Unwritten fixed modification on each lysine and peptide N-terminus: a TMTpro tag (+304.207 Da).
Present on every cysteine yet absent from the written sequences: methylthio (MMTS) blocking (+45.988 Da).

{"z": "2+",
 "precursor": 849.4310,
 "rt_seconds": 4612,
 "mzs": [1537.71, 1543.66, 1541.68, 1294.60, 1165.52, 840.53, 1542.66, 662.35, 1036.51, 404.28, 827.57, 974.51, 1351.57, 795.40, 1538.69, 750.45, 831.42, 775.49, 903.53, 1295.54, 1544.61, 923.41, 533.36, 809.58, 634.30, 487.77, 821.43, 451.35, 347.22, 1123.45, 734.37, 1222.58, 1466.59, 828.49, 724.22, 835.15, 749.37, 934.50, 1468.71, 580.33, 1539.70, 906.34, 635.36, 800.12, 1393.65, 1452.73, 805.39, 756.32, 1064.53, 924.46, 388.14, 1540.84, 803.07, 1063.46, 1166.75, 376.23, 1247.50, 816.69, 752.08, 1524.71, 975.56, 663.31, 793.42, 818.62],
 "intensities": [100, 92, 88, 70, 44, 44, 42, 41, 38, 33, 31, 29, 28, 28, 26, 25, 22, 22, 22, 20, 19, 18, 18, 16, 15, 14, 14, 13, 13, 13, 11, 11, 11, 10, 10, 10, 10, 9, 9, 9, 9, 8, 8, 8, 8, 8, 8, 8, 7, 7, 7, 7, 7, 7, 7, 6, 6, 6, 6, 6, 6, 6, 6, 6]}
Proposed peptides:
1. VEELQACVETAR (0.99)
Molecular formula: C64[13C]7H121N17[15N]2O24S2
Calculated monoisotopic mass: 1696.8449 Da
Error: +1.5 ppm
Explained intensity: 44%
Organism: Homo sapiens
Residues the ladder does not order: A11-R12
Explained peaks: y3 347.22, a1 376.23, b1 404.28, b2 533.36, a3 634.30, b3 662.35, b3 13C 663.31, y6 724.22, b4 775.49, y7 795.40, parent-18(2+) 840.53, b5 903.53, y8-17 906.34, y8 923.41, y8 13C 924.46, b6 974.51, b6 13C 975.56, y9 1036.51, b7 1123.45, y10 1165.52, b8 1222.58, y11 1294.60, y11 13C 1295.54, b9 1351.57, b10 1452.73

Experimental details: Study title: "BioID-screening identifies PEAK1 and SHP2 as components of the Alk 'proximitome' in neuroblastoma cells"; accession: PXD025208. Sample species: Homo sapiens. Experimental condition: strain: neuroblastoma cell line expressing inducible ALK-BirA*; material: cells; extract: streptavidin pull-down of biotinylated proteins. Enzyme: trypsin. Fragment spectra were generated by CID and measured on Orbitrap Fusion Lumos. Low-resolution MS/MS; allow 0.5 m/z on fragment masses.